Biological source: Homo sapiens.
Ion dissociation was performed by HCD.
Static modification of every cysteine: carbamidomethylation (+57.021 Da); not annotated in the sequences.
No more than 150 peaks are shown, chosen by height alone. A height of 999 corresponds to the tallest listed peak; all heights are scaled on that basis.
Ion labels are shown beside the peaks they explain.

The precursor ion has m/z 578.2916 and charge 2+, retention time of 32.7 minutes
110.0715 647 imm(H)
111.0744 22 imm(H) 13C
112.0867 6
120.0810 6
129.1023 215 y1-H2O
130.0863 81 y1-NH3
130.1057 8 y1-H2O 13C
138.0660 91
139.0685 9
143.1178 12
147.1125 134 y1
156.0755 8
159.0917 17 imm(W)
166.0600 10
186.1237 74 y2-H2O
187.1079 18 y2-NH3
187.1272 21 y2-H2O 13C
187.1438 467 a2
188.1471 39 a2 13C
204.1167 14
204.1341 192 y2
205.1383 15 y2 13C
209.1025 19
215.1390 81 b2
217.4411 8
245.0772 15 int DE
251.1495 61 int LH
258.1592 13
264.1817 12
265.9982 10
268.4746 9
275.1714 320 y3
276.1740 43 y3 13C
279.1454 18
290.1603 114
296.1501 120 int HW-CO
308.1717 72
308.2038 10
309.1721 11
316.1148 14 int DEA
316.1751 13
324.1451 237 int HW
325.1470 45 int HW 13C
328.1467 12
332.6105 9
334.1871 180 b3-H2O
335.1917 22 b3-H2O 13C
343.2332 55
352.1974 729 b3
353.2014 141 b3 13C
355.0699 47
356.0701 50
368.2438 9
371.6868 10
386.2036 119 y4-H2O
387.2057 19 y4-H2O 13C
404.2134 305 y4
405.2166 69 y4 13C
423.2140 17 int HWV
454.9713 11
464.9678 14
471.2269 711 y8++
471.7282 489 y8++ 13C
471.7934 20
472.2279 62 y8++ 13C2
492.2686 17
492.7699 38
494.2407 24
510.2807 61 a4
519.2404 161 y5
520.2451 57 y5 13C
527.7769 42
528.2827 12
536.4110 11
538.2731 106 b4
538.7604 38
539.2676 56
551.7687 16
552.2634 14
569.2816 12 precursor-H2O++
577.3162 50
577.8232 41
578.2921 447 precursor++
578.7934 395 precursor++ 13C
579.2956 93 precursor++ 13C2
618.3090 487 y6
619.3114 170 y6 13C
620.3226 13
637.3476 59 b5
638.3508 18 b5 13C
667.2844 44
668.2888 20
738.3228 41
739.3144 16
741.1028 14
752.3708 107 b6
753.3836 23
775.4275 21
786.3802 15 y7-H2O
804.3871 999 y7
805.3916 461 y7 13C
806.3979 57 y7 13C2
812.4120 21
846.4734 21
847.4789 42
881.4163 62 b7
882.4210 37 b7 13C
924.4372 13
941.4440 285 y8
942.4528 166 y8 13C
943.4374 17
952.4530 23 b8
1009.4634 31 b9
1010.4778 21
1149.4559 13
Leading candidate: TLHWVDEAGK (prob. 99%)
Modified residues: none; Elemental formula: C52H78N14O16; Error: -2.9 ppm; Bonds covered: 8 of 9; From protein: Transferrin receptor protein 2 (TFR2, Q9UP52); Position in protein: 210-219; Neutral mass: 1154.569 Da